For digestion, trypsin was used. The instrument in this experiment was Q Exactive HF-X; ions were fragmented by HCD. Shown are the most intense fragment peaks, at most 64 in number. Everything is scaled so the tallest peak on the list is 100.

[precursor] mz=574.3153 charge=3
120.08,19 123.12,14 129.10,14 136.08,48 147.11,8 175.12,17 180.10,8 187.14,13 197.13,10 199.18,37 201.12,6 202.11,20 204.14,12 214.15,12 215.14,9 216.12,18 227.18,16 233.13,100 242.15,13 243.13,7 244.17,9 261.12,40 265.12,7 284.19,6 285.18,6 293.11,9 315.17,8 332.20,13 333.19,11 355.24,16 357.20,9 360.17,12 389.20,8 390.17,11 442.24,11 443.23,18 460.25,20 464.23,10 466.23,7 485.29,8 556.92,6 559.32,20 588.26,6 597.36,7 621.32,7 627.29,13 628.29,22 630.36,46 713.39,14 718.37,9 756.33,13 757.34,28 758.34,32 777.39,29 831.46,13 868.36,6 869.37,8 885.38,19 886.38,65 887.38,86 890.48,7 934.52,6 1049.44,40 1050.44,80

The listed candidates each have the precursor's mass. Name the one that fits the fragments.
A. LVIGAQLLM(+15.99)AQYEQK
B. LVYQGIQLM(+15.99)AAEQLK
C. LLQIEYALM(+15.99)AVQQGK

Option C: LLQIEYALM(+15.99)AVQQGK.

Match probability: 99%
What each peak is:
136.08: immonium Y
630.36: y6
199.18: a2
777.39: y7
559.32: y5
460.25: y4
443.23: y4-NH3
227.18: b2
355.24: b3
713.39: y7-CH4SO
129.10: y1-H2O
831.46: b7
332.20: y3
204.14: y2
442.24: y4-H2O
357.20: y7-CH4SO^2+
315.17: y3-NH3
147.11: y1
389.20: y7^2+
597.36: b5
890.48: y8